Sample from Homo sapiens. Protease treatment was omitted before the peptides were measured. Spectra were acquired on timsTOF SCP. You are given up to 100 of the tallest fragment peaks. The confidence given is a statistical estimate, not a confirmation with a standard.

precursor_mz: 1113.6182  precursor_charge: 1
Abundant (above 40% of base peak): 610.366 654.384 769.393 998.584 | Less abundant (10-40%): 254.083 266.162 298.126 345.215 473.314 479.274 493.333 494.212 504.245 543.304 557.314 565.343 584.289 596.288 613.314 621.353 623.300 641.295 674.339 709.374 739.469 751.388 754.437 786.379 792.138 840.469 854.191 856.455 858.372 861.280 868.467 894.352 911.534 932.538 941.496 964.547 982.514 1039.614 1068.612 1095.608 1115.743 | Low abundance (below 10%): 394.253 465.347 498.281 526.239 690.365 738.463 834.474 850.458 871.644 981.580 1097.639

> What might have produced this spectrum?
* DPYKHKVNI (high)

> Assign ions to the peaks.
m/z 266.16: internal KH
m/z 345.22: y3
m/z 394.25: internal KHK
m/z 473.31: y4
m/z 479.27: internal HKVN
m/z 504.25: b4
m/z 557.31: internal YKHK
m/z 610.37: y5
m/z 613.31: a5
m/z 623.30: b5-H2O
m/z 641.30: b5
m/z 738.46: y6
m/z 751.39: b6-H2O
m/z 769.39: b6
m/z 840.47: a7
m/z 850.46: b7-H2O
m/z 868.47: b7
m/z 982.51: b8
m/z 998.58: y8
m/z 1095.61: precursor-H2O